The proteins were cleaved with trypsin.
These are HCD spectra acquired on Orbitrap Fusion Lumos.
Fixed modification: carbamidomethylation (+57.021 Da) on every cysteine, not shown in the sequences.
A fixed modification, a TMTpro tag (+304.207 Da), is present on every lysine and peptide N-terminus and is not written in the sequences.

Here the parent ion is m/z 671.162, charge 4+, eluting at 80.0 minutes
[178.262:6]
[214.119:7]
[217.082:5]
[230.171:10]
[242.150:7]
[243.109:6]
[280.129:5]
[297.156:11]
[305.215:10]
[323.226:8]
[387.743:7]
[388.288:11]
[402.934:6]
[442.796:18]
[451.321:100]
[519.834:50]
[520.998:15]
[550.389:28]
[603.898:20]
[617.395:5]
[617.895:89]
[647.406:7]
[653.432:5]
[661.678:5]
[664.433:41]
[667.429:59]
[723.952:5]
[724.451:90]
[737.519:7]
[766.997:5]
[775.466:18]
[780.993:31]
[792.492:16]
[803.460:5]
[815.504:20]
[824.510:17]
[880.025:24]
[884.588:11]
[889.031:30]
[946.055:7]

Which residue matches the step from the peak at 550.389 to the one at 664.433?
Gap: 114.044 | Match: asparagine (N) | Residue mass: 114.043

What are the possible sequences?
KFPGPVVNLSEIQNVK
Assignment confidence: almost certain

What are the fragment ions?
- internal-VN, 214.119
- internal-SE, 217.082
- internal-IQ, 242.150
- internal-QN, 243.109
- intact tag, 305.215
- b2++, 442.796
- y1+, 451.321
- b4++, 519.834
- y2+, 550.389
- b6++, 617.895
- y3-NH3+, 647.406
- y3+, 664.433
- b7++, 667.429
- b8++, 724.451
- b1+, 737.519
- y4-NH3+, 775.466
- b9++, 780.993
- y4+, 792.492
- b10-H2O++, 815.504
- b10++, 824.510
- b11-H2O++, 880.025
- b2+, 884.588
- b11++, 889.031